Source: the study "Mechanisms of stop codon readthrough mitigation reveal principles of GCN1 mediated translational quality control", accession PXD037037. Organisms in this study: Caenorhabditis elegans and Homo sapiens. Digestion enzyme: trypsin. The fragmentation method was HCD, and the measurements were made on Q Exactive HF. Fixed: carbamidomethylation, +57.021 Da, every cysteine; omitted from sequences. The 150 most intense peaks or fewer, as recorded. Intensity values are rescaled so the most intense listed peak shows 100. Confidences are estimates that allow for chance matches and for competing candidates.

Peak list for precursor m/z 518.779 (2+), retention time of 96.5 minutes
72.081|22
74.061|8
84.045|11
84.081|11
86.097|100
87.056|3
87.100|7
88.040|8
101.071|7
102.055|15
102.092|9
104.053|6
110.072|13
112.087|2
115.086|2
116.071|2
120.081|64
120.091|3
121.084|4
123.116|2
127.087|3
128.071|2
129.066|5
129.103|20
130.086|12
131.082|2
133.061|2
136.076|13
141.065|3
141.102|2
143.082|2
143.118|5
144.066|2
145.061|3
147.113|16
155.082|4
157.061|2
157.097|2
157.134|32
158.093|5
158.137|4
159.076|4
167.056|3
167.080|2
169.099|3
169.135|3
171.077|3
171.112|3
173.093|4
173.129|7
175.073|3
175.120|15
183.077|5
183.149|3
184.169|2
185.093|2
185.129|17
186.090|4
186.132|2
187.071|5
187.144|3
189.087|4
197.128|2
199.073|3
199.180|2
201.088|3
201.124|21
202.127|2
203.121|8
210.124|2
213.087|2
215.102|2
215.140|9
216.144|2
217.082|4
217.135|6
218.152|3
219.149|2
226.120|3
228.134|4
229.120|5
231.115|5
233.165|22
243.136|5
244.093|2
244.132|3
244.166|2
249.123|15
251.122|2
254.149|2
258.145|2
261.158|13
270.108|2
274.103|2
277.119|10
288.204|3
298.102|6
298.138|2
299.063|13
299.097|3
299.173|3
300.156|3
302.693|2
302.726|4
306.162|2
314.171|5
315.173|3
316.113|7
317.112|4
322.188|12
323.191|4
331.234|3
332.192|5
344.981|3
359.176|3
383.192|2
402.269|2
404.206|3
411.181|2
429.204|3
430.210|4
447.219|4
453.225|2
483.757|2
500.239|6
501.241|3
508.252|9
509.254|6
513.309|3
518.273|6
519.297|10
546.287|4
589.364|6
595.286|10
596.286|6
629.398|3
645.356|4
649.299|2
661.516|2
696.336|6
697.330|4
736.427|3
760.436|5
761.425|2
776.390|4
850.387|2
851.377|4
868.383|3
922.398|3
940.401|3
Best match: LFMVVDANK, almost certain
Mods: none
Intensity explained: 37%
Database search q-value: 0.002
Taxon: Caenorhabditis elegans
Residues the ladder does not order: L1-F2
Identified fragments:
mz,ion
72.08,immonium V
84.08,immonium K-NH3
86.10,immonium L/I
87.06,immonium N
87.10,immonium L/I 13C
88.04,immonium D
104.05,immonium M
120.08,immonium F
121.08,immonium F 13C
129.10,y1-H2O
130.09,y1-NH3
147.11,y1
233.17,a2
244.13,y2-NH3
261.16,b2
314.17,y6-H2O²⁺
332.19,y3
429.20,y4-H2O
447.22,y4
453.23,y8-H2O²⁺
546.29,y5
645.36,y6
776.39,b7